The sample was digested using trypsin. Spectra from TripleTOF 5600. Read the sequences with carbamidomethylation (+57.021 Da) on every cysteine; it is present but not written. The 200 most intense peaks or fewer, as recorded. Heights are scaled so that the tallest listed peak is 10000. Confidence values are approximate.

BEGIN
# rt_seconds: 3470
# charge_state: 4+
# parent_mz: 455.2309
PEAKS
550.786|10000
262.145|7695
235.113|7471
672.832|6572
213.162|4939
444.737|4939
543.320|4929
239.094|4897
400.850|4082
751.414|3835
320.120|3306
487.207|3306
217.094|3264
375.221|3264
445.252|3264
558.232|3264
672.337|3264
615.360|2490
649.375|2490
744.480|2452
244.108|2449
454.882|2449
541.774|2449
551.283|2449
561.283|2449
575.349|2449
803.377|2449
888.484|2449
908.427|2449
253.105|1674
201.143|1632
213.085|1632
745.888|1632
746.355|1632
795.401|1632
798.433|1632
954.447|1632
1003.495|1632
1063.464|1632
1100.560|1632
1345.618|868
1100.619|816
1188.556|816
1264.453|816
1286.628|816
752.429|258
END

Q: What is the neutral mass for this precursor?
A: Evaluating 4 × (m/z − 1.00728) gives 1816.894 Da.

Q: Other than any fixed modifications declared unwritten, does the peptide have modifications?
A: The answer is no.

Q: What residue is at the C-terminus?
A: K, that is, lysine.

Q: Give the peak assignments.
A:
262.145,y(2) +DK
375.221,y(3) +L
543.320,y(5) +PA
751.414,y(7) +HA
888.484,y(8) +H
444.737,y(8) 2+
1003.495,y(9) +D
1100.560,y(10) +P
550.786,y(10) 2+
1286.628,y(11) +W
672.337,y(12) 2+ +G
803.377,y(14) 2+ +DF
213.162,b(2) +VL
541.774,y(10)-H2O 2+
487.207,int PDHH
551.283,y(10) 2+ iso1

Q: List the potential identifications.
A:
#1 VLDFGWPDHHAPALDK [0.99]

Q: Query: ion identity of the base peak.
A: You are looking at y(10) 2+ at m/z 550.786, which corresponds to the last 10 residues (PDHHAPALDK), charge 2+.